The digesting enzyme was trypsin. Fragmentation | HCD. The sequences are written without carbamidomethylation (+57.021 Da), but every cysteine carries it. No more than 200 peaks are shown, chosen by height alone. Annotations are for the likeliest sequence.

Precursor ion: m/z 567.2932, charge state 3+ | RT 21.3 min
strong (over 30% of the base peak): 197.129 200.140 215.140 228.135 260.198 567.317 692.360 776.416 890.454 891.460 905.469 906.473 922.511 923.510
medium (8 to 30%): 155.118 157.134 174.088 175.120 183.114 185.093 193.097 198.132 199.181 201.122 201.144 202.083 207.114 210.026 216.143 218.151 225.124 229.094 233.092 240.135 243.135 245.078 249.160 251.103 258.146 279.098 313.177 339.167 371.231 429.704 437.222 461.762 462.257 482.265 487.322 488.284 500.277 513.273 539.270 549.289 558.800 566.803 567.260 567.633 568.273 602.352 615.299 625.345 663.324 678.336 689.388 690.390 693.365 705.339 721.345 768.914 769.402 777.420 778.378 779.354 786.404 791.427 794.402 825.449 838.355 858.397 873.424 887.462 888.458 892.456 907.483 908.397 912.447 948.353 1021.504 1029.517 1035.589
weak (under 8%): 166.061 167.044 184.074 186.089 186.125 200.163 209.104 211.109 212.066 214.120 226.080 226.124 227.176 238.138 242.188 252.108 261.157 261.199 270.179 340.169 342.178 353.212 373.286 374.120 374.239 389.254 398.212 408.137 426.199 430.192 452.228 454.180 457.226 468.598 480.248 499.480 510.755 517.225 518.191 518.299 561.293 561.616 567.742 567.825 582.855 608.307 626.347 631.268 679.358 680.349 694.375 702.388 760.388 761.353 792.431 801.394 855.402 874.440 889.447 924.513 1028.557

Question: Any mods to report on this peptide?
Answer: Modifications to report: none.

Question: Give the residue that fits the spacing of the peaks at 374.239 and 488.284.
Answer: The step is 114.045; asparagine (N) has residue mass 114.043 and matches it.

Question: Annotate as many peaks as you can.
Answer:
m/z 260.198: y2 +IK
m/z 374.239: y3 +N
m/z 488.284: y4 +N
m/z 625.345: y5 +H
m/z 313.177: y5(2+)
m/z 825.449: y7 +SI
m/z 922.511: y8 +P
m/z 461.762: y8(2+)
m/z 1035.589: y9 +L
m/z 518.299: y9(2+)
m/z 768.914: y13(2+)
m/z 279.098: b2 +YD
m/z 408.137: b3 +E
m/z 778.378: b6 +EKL
m/z 242.188: y2-H2O
m/z 608.307: y5-NH3
m/z 905.469: y8-NH3
m/z 702.388: y12-H2O(2+)
m/z 760.388: y13-NH3(2+)
m/z 858.397: b7-NH3
m/z 429.704: b7-NH3(2+)
m/z 251.103: a2
m/z 561.293: precursor-H2O(3+)
m/z 561.616: precursor-NH3(3+)
m/z 342.178: int(NNI)
m/z 371.231: int(EKL)
m/z 374.120: int(DEE)
m/z 452.228: int(SIHN)
m/z 663.324: int(PSIHNN)
m/z 252.108: a2+i
m/z 261.199: y2+i
m/z 626.347: y5+i
m/z 906.473: y8-NH3+i
m/z 907.483: y8-NH3+2i
m/z 923.510: y8+i
m/z 924.513: y8+2i

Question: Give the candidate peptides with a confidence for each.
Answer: YDEEKLPSIHNNIK - firm, 99%

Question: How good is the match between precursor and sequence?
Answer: The theoretical value, m/z 567.2932, yields a relative error of 0.0 ppm.

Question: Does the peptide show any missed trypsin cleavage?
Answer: 1, C-terminal to K5.

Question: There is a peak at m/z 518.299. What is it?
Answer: For m/z 518.299, the assignment is y9(2+): the last 9 residues (LPSIHNNIK), charge 2+.